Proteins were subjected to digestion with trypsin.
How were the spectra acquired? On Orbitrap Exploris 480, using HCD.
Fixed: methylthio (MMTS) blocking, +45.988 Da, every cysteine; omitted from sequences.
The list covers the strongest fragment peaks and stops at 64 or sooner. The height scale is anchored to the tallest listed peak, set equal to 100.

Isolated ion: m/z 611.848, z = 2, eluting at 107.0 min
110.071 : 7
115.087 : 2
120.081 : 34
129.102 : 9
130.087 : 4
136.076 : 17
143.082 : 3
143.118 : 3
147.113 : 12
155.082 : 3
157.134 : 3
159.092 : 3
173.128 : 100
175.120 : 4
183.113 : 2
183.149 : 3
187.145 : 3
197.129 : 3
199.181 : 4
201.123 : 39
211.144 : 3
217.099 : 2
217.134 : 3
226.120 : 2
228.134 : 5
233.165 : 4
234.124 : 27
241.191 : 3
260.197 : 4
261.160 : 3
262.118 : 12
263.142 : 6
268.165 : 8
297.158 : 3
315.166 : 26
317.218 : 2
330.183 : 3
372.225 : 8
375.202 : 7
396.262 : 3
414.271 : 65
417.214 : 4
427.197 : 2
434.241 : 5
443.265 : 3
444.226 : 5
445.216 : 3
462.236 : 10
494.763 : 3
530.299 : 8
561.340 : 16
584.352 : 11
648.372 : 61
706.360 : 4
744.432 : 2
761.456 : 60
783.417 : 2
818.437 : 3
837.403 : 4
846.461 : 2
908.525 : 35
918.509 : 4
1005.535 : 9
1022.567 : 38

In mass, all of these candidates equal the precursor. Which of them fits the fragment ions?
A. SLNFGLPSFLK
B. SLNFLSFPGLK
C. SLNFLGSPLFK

B; SLNFLSFPGLK. The matched b and y ions number 8 for A, 12 for B and 8 for C.

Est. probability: 99%
Marked peaks: [(120.081, "imm. F"), (129.102, "y1-H2O+"), (130.087, "y1-NH3+"), (147.113, "y1+"), (155.082, "int(PG)"), (173.128, "a2+"), (183.113, "b2-H2O+"), (201.123, "b2+"), (228.134, "int(LN)"), (233.165, "int(FL-CO)"), (234.124, "int(NF-CO)"), (260.197, "y2+"), (261.160, "int(FL)"), (262.118, "int(NF)"), (268.165, "int(PGL)"), (297.158, "b3-H2O+"), (315.166, "b3+"), (317.218, "y3+"), (372.225, "y7-H2O++"), (375.202, "int(LNF)"), (396.262, "y4-H2O+"), (414.271, "y4+"), (434.241, "a4+"), (444.226, "b4-H2O+"), (462.236, "b4+"), (561.340, "y5+"), (648.372, "y6+"), (744.432, "y7-NH3+"), (761.456, "y7+"), (908.525, "y8+"), (1005.535, "y9-NH3+"), (1022.567, "y9+")]